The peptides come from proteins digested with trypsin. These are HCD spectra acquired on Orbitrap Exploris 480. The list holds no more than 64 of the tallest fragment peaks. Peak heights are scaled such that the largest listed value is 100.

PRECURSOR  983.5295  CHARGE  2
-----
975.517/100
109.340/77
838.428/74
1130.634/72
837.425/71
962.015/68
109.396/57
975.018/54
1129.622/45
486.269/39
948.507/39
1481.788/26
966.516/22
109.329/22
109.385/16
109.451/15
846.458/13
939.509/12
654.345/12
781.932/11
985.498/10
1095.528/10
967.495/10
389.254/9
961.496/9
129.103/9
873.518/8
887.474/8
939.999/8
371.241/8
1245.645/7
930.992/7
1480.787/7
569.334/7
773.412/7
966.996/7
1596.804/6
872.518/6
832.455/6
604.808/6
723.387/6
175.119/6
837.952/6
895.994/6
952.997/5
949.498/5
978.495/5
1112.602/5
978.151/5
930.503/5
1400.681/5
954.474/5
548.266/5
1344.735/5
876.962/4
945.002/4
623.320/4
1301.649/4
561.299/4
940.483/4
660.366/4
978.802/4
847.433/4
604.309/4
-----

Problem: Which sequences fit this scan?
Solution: TLRDHVDQEIVVREVSA [very high, 99%]

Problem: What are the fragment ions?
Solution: b3 (371.241) | b4 (486.269) | y5 (561.299) | b10++ (604.309) | b10++ 13C (604.808) | b5 (623.320) | y6 (660.366) | b7 (837.425) | b7 13C (838.428) | y8 (872.518) | prec-NH3++ (975.018) | prec-NH3++ 13C (975.517) | y10-NH3 (1112.602) | y10 (1129.622) | y13 (1480.787)

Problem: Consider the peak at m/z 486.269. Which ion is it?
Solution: m/z 486.269 is due to b4, that is, the first 4 residues (TLRD), charge 1+.

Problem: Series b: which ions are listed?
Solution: b3, b4, b5, b7 and b10.